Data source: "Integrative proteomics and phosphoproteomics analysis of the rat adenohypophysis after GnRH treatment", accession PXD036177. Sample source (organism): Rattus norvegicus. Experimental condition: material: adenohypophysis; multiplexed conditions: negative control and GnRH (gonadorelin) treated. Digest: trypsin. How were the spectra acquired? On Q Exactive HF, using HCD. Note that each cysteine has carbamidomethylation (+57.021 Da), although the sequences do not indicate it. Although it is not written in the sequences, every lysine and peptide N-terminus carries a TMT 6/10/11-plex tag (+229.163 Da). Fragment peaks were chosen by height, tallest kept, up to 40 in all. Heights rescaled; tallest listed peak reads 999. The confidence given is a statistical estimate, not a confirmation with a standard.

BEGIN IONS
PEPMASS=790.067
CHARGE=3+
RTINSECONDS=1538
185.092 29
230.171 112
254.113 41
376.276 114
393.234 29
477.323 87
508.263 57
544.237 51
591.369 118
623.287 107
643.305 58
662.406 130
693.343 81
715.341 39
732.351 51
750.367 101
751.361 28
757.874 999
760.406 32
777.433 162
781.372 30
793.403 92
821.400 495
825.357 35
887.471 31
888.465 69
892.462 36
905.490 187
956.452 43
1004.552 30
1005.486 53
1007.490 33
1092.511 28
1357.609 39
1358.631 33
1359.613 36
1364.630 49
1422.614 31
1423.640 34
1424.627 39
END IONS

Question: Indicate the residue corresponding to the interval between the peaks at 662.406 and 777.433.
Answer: Measured gap 115.027 versus residue mass 115.027: a match to aspartate (D).

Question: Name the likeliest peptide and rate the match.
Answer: GFSGDGAPSSTGNVQDANTK, near certain

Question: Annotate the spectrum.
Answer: y(1) at 376.276, y(2) at 477.323, y(3) at 591.369, y(4) at 662.406, y(5) at 777.433, y(6) at 905.490, y(7) at 1004.552, b(5) at 693.343, b(6) at 750.367, b(7) at 821.400, b(9) at 1005.486, b(10) at 1092.511, b(13) at 1364.630, y(5)-NH3 at 760.406, y(6)-H2O at 887.471, y(6)-NH3 at 888.465, b(6)-H2O at 732.351, a(7) at 793.403, int. PS at 185.092, int. PSSTGN at 544.237, whole tag at 230.171

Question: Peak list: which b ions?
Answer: b5, b6, b7, b9, b10 and b13.